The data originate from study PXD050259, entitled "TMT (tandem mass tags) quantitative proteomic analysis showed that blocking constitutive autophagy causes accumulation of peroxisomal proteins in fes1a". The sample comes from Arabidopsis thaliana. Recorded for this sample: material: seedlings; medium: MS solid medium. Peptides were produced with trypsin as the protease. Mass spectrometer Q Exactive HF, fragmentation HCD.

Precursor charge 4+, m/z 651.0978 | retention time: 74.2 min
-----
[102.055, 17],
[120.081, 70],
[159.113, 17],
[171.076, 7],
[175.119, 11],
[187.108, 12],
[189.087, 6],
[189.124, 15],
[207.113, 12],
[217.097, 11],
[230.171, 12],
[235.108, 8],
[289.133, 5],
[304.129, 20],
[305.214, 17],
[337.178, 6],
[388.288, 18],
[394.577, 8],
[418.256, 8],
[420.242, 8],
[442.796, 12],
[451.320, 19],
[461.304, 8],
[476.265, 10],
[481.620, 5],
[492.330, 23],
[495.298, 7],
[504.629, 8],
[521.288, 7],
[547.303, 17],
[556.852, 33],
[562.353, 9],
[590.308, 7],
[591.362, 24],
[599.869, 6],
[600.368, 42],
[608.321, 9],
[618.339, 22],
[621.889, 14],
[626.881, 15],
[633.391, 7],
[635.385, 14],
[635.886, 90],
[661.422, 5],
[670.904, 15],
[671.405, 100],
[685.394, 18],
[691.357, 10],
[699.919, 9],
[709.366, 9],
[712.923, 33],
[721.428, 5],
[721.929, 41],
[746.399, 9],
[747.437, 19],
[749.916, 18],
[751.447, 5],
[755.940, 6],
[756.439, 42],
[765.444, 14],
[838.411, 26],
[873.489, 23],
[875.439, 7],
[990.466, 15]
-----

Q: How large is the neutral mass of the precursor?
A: 2600.362 Da; that is (m/z − 1.00728) times 4.

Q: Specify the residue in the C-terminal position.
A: Arginine, R.

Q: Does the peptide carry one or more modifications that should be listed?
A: Yes, it has a TMTpro tag on the N-terminus and a TMTpro tag on K7.

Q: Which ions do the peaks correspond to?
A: 102.055 imm. E | 175.119 y1 | 289.133 y2-NH3 | 305.214 whole tag | 420.242 b1 | 476.265 y4 | 521.288 b2 | 547.303 y5 | 590.308 b3-H2O | 608.321 b3 | 618.339 y6 | 661.422 int(EVK[TMTpro]) | 685.394 b7 2+ | 691.357 b4-H2O | 709.366 b4 | 746.399 y7 | 749.916 b8 2+ | 838.411 b5 | 875.439 y8 | 990.466 y9

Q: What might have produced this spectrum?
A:
1) [TMTpro]-DTSTEVK[TMTpro]ELDEQAAAVMR (confidence 99%)

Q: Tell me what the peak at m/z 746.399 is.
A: Ion: y7. m/z: 746.399. Corresponds to the last 7 residues (QAAAVMR), charge 1+.